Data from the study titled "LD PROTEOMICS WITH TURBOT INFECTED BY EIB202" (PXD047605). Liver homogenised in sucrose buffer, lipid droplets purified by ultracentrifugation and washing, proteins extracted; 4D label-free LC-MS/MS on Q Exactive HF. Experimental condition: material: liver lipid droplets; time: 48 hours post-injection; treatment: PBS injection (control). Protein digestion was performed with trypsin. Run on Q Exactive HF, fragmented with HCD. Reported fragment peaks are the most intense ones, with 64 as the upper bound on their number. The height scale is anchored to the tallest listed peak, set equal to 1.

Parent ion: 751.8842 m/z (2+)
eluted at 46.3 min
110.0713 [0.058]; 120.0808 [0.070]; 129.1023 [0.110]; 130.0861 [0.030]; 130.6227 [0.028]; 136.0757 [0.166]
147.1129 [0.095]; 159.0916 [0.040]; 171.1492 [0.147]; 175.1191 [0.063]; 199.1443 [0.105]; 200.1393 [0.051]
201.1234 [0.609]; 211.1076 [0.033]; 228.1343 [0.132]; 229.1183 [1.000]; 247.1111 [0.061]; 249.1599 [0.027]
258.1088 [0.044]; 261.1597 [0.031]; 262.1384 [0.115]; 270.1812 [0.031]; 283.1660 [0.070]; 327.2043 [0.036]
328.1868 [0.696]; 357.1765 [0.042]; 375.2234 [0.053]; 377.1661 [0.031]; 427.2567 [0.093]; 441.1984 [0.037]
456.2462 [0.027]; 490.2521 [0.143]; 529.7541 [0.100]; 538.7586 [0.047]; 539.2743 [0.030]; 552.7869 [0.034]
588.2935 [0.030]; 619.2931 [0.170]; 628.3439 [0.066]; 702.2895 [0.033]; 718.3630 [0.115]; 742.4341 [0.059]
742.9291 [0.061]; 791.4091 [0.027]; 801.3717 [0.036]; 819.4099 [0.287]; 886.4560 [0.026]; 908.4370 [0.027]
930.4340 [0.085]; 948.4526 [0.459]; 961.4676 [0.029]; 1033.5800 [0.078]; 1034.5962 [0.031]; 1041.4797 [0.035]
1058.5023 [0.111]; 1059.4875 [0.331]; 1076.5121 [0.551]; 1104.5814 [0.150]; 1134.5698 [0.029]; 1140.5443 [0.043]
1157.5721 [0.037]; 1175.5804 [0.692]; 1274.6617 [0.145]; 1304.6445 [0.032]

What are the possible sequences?
DLVVQETVEDIDK, probability 0.99

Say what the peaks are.
y1-H2O	129.1023
y1-NH3	130.0861
y1	147.1129
int. VV-CO	171.1492
int. VV	199.1443
int. VQ-CO	200.1393
a2	201.1234
b2-H2O	211.1076
int. VQ	228.1343
b2	229.1183
int. QE	258.1088
y2	262.1384
int. VVQ	327.2043
b3	328.1868
int. VQE	357.1765
y3	375.2234
b4	427.2567
int. VVQE	456.2462
y4	490.2521
y9-H2O++	529.7541
y9++	538.7586
y10++	588.2935
y5	619.2931
y6	718.3630
y7	819.4099
y8-H2O	930.4340
y8	948.4526
y9-H2O	1058.5023
y9-NH3	1059.4875
y9	1076.5121
y10-H2O	1157.5721
y10	1175.5804